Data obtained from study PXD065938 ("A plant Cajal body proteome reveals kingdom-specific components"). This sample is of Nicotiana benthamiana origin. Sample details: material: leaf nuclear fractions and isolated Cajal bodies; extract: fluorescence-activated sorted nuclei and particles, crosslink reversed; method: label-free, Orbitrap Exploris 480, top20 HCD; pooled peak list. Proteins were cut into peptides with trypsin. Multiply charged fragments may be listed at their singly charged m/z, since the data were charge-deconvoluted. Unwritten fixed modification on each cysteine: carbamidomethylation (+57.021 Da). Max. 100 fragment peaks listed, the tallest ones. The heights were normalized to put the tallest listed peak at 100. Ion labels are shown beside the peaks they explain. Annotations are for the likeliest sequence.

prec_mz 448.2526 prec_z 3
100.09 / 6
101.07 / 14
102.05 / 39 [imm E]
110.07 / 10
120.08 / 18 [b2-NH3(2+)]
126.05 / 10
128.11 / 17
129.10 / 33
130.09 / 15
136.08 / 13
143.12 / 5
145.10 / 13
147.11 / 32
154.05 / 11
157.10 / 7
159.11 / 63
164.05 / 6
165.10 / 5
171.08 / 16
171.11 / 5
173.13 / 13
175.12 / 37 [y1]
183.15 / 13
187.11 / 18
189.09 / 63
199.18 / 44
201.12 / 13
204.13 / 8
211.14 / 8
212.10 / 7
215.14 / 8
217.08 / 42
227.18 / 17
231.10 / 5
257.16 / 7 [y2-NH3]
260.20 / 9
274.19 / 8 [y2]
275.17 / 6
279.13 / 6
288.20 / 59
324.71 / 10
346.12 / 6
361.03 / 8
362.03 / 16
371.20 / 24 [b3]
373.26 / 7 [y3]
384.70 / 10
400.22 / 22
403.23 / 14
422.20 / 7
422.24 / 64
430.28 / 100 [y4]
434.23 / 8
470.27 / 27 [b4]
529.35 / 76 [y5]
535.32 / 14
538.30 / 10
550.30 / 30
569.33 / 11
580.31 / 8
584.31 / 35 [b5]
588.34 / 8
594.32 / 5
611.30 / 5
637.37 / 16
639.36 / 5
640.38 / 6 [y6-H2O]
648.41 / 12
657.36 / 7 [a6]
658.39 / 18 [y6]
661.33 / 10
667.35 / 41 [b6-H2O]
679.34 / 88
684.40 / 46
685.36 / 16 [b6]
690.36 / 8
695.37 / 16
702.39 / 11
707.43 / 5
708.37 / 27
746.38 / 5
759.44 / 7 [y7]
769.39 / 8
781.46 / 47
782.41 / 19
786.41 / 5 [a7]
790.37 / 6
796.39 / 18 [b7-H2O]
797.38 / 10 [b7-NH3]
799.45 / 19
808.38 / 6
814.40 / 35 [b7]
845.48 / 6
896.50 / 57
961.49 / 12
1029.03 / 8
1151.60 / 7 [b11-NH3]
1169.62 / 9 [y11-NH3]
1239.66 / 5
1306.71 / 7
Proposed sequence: RVDVNTEVGVVR
Assignment confidence: 99%
Close rivals: none
PTMs: none | Elemental formula: C56H99N19O19 | Monoisotopic mass: 1341.7365 Da | Precursor mass error: -0.4 ppm | Cleavages seen: 9 of 11 | Neutral mass: 1341.736 Da